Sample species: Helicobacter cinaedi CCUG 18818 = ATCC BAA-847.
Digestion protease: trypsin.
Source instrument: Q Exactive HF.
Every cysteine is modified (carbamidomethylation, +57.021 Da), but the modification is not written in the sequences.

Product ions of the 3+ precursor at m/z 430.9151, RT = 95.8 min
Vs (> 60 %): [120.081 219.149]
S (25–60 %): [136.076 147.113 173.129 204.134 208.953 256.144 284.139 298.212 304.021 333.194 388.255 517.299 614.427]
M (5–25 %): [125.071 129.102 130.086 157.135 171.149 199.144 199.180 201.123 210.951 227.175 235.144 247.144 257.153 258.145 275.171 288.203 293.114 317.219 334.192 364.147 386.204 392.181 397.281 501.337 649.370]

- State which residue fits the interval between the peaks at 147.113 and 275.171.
  Between the peaks lies a gap of 128.058, matching glutamine (Q), for which the residue mass is 128.059.

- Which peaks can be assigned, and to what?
  y1 +K: 147.113
y2 +Q: 275.171
y4 +LE: 517.299
b2 +VV: 199.144
b3 +V: 298.212
y1-H2O: 129.102
y1-NH3: 130.086
y2-NH3: 258.145
y3-H2O: 386.204
a2: 171.149
int(YEA): 364.147
int(VYE): 392.181
immonium Y: 136.076

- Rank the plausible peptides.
  VVVYEALLEQK [0.99]
Probably mixed in: FVIIAIGK, charge 2, m/z 430.78; its peaks: y2 204.134, b2 247.144, y3 317.219, y4 388.255, y5 501.337, y6 614.427